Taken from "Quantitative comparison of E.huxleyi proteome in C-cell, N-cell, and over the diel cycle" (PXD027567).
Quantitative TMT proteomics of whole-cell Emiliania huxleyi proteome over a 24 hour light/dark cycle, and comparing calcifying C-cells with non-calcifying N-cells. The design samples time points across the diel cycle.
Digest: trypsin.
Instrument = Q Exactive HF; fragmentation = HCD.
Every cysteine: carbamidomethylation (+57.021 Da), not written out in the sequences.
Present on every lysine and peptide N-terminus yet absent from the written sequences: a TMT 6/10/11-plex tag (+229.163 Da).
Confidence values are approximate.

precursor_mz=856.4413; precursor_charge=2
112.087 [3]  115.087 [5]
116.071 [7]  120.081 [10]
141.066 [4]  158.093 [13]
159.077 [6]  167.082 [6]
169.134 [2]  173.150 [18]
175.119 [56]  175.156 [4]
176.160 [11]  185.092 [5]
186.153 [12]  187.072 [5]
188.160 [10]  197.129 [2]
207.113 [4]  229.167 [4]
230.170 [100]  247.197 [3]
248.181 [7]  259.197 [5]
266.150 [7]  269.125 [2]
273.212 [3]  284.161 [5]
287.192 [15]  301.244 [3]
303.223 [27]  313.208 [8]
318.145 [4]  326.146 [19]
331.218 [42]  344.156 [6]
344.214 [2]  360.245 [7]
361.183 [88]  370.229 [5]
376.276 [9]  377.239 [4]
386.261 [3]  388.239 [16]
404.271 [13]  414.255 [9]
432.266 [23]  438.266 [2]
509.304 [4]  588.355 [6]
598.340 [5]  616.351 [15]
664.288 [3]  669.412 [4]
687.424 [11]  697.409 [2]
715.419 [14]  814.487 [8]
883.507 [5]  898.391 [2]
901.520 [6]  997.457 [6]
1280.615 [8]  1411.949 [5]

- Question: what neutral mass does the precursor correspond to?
  It is 1710.868 Da, since (m/z − 1.00728) × 2 gives that value.

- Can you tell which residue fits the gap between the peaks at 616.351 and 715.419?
  Between the peaks lies a gap of 99.068, matching valine (V), for which the residue mass is 99.068.

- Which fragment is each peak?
  175.12 -> y1 +R, 361.18 -> y3 +GE, 664.29 -> y6 +TSD, 898.39 -> y8 +SF, 997.46 -> y9 +V, 1280.62 -> y12 +PSV, 331.22 -> b1 +T, 432.27 -> b2 +T, 616.35 -> b4 +PS, 715.42 -> b5 +V, 814.49 -> b6 +V, 901.52 -> b7 +S, 158.09 -> y1-NH3, 344.16 -> y3-NH3, 414.26 -> b2-H2O, 598.34 -> b4-H2O, 697.41 -> b5-H2O, 883.51 -> b7-H2O, 303.22 -> a1, 404.27 -> a2, 588.36 -> a4, 687.42 -> a5, 159.08 -> int. GE-CO, 167.08 -> int. PS-H2O, 185.09 -> int. PS, 187.07 -> int. GE, 266.15 -> int. PSV-H2O, 284.16 -> int. PSV, 112.09 -> immonium R-NH3, 120.08 -> immonium F, 230.17 -> intact tag

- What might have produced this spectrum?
  TTPSVVSFTSDGER
Assignment confidence: 99%